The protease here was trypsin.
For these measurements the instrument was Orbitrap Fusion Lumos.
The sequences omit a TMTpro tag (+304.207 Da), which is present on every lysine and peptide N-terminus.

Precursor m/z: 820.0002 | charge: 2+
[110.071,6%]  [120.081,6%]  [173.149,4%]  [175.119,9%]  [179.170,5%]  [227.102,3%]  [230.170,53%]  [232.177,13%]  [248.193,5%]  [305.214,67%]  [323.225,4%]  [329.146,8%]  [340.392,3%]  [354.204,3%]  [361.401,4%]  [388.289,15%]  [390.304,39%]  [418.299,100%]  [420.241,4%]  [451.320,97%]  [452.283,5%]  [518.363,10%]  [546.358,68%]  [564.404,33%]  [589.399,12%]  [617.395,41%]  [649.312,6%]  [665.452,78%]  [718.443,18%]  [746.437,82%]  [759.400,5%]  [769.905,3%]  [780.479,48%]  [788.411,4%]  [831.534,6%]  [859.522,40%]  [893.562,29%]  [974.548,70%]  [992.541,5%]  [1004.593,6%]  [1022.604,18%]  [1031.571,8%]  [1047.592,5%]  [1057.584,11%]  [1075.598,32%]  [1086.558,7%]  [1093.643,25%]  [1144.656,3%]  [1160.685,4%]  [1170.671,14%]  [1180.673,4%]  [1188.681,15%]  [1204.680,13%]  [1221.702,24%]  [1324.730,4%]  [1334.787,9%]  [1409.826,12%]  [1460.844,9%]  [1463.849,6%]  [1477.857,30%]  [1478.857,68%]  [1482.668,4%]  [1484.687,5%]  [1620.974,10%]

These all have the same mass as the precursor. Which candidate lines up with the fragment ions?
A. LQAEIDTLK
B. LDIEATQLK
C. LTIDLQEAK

It is A, LQAEIDTLK. Match counts for b and y ions: 16 for A, 6 for B and 4 for C.

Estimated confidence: very high
Peaks accounted for: whole tag at 305.21, internal QAE at 329.15, a1+ at 390.30, b1+ at 418.30, y1+ at 451.32, a2+ at 518.36, b2+ at 546.36, y2+ at 564.40, a3+ at 589.40, b3+ at 617.40, y3+ at 665.45, a4+ at 718.44, b4+ at 746.44, y4+ at 780.48, b5+ at 859.52, y5+ at 893.56, b6+ at 974.55, y6-H2O+ at 1004.59, y6+ at 1022.60, b7-H2O+ at 1057.58, b7+ at 1075.60, y7+ at 1093.64, a8+ at 1160.69, b8-H2O+ at 1170.67, b8+ at 1188.68, y8-NH3+ at 1204.68, y8+ at 1221.70